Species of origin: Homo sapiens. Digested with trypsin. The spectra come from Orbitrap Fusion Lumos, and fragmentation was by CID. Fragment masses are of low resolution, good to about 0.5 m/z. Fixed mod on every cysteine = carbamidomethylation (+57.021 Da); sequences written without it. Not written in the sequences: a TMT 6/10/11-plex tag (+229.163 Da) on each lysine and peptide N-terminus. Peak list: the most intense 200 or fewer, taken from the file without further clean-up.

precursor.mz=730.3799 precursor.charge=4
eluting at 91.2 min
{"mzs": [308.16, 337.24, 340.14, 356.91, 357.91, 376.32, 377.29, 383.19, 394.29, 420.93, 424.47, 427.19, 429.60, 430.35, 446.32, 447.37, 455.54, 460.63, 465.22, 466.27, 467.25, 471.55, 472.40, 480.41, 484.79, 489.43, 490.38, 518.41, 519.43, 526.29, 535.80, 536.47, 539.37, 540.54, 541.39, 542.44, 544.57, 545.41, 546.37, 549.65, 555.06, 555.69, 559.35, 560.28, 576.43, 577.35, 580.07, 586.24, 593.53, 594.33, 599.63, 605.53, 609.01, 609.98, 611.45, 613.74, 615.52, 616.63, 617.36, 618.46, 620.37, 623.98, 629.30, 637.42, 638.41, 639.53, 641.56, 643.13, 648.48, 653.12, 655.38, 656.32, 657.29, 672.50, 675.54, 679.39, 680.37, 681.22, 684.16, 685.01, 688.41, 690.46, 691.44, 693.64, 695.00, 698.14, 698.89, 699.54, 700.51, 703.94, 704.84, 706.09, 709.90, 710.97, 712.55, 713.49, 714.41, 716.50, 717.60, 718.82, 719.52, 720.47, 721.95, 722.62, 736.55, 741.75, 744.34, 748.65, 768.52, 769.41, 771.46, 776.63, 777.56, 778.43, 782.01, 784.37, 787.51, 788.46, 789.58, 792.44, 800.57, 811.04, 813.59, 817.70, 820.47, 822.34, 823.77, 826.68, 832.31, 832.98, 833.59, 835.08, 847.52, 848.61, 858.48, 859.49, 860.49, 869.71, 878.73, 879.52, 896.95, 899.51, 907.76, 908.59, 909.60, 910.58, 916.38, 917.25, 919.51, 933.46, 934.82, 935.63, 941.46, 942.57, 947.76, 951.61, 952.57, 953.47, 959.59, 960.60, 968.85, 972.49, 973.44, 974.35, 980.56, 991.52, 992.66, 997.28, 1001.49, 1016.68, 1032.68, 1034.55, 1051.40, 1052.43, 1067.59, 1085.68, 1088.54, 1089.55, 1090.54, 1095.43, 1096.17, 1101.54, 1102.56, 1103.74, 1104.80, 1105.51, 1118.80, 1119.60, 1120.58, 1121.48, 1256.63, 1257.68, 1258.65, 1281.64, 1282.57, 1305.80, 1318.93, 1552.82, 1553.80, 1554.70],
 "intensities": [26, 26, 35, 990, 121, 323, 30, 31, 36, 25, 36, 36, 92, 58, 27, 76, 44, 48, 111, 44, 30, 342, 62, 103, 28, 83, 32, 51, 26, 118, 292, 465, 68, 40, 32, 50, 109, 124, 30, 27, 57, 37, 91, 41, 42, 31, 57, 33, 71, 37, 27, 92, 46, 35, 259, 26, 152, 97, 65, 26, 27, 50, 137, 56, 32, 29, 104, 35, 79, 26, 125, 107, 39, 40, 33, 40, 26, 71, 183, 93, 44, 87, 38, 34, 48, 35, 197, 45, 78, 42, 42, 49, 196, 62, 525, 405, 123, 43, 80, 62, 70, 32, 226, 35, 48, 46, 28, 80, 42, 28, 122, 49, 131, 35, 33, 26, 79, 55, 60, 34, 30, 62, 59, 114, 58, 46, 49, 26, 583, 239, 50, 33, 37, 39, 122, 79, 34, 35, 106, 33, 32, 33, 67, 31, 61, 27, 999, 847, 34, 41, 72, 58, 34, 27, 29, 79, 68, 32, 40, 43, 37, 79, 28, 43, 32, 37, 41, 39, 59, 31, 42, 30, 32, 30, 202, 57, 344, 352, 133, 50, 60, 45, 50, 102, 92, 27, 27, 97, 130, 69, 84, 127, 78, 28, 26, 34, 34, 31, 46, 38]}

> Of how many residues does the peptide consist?
Length: 26 residues.

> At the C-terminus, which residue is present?
Lysine [K].

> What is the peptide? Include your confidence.
AEEPMATEPAPAGAPGDLGSQPPAAK, 0.99

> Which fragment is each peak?
* 376.32 = y1
* 447.37 = y2
* 518.41 = y3
* 615.52 = y4
* 712.55 = y5
* 356.91 = y5(2+)
* 684.16 = y12(2+)
* 832.31 = y16(2+)
* 916.38 = y18(2+)
* 559.35 = b3
* 787.51 = b5
* 858.48 = b6
* 480.41 = b7(2+)
* 1088.54 = b8
* 1256.63 = b10
* 1552.82 = b14
* 377.29 = y1 M+1
* 560.28 = b3 M+1
* 859.49 = b6 M+1

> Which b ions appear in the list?
b3, b5, b6, b7, b8, b10 and b14.

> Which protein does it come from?
Clustered mitochondria protein homolog (CLUH, O75153), residues 1276 to 1301.